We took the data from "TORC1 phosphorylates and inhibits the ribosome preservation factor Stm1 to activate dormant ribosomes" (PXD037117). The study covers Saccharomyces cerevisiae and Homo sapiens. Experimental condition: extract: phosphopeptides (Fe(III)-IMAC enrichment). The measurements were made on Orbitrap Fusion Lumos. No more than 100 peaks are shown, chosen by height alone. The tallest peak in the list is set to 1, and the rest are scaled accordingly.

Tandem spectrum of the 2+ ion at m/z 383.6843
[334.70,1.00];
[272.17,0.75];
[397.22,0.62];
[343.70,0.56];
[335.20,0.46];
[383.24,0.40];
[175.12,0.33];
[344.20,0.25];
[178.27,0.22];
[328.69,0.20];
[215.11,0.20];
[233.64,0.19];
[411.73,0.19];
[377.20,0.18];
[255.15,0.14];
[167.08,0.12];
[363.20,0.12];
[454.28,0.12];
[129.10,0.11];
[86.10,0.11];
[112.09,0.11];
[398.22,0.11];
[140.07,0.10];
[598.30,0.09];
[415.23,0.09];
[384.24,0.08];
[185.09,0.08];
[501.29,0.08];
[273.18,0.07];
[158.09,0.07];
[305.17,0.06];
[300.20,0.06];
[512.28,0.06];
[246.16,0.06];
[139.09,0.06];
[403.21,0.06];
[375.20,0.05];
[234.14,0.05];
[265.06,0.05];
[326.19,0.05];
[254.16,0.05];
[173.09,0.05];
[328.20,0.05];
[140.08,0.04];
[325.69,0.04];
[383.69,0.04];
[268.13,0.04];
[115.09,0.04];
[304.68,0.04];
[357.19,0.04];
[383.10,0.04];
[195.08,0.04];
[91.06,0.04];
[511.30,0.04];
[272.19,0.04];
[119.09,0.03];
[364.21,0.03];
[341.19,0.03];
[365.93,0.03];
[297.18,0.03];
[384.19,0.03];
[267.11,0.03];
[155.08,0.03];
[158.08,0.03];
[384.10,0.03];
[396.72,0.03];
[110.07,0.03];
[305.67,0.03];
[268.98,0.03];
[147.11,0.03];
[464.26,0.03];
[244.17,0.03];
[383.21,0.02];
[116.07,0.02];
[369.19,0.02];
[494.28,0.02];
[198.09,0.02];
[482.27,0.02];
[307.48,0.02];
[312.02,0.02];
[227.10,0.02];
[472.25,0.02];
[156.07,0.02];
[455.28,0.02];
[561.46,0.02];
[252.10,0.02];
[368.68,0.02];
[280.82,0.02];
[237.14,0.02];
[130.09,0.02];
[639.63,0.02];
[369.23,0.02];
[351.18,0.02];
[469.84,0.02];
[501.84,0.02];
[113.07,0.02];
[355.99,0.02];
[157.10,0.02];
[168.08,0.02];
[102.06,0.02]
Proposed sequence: unassigned
Measured neutral mass: 765.354 Da